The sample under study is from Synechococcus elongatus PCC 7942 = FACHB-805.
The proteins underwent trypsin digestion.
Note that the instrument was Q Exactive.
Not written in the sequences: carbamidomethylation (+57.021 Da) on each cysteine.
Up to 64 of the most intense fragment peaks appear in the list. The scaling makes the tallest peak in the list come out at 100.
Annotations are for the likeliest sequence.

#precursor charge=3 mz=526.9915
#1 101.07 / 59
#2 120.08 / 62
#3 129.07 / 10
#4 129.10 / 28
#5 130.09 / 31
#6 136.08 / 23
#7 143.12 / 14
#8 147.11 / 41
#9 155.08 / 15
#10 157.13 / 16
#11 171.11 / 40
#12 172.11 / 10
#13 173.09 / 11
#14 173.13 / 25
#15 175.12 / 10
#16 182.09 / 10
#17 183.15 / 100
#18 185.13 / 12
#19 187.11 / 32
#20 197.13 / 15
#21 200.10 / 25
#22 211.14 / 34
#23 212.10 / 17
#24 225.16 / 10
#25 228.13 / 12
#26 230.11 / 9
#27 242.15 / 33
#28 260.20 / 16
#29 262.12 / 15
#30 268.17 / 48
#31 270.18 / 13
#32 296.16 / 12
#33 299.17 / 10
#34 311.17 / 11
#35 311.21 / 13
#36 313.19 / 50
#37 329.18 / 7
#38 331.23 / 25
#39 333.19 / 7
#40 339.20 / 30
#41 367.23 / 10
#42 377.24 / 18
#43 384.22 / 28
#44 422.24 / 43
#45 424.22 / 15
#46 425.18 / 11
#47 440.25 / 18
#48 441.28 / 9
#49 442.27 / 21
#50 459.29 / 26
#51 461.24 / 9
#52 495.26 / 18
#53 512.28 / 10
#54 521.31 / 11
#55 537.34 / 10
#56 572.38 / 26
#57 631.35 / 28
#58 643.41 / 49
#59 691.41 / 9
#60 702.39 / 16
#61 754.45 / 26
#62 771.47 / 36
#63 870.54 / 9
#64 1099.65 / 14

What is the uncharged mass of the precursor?
The neutral mass is 1577.953 Da, from (m/z − 1.00728) × 3.

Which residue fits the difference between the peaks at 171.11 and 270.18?
The match is valine (V): gap 99.07, residue mass 99.07.

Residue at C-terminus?
That is lysine (K).

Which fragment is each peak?
- 147.11: y1 +K
- 260.20: y2 +I
- 331.23: y3 +A
- 459.29: y4 +Q
- 572.38: y5 +I
- 643.41: y6 +A
- 771.47: y7 +Q
- 870.54: y8 +V
- 1099.65: y11 +GAT
- 171.11: b2 +LG
- 270.18: b3 +V
- 367.23: b4 +P
- 537.34: b6 +IG
- 129.10: y1-18
- 130.09: y1-17
- 441.28: y4-18
- 442.27: y4-17
- 754.45: y7-17
- 691.41: b8-18
- 143.12: a2
- 212.10: internal GAT-18
- 230.11: internal GAT
- 242.15: internal IGA
- 268.17: internal PIG
- 299.17: internal VQA
- 311.17: internal TVQ-18
- 313.19: internal QAI
- 329.18: internal TVQ
- 339.20: internal PIGA
- 384.22: internal AIQA
- 440.25: internal PIGAT
- 101.07: Imm-Q

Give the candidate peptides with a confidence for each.
LGVPIGATVQAIQAIK (99%)